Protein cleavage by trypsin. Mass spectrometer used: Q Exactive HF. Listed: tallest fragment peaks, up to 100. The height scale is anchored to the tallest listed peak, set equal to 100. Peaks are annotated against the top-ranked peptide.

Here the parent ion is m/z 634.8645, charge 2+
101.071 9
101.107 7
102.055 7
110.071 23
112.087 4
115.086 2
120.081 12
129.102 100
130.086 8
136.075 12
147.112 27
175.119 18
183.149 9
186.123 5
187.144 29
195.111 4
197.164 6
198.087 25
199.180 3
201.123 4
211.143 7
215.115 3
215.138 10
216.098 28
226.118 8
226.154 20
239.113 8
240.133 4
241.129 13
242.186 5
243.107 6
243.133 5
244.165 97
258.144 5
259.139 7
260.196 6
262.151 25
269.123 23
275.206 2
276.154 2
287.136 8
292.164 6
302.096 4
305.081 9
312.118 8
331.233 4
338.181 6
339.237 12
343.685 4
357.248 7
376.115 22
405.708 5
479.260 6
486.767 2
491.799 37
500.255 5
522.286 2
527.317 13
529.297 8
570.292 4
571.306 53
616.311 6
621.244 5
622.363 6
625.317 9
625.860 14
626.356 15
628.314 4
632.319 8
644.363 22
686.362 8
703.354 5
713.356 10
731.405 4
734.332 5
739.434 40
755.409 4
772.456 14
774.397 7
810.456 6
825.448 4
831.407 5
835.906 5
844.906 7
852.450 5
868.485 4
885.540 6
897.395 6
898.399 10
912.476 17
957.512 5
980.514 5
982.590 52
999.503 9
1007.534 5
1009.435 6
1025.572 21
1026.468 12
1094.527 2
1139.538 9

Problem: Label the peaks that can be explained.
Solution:
- 147.112: y1 +K
- 244.165: y2 +P
- 357.248: y3 +L
- 644.363: y6 +GTE
- 772.456: y7 +K
- 885.540: y8 +L
- 982.590: y9 +P
- 491.799: y9(2+)
- 527.317: y10(2+) +A
- 216.098: b3 +GGT
- 287.136: b4 +A
- 912.476: b10
- 129.102: y1-H2O
- 130.086: y1-NH3
- 226.154: y2-H2O
- 339.237: y3-H2O
- 198.087: b3-H2O
- 269.123: b4-H2O
- 479.260: b6-H2O
- 259.139: a4
- 625.860: precursor-H2O(2+)
- 626.356: precursor-NH3(2+)
- 101.107: immonium K
- 102.055: immonium E

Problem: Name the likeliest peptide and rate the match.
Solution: GGTAPLKGTELPK
Estimated probability: 0.99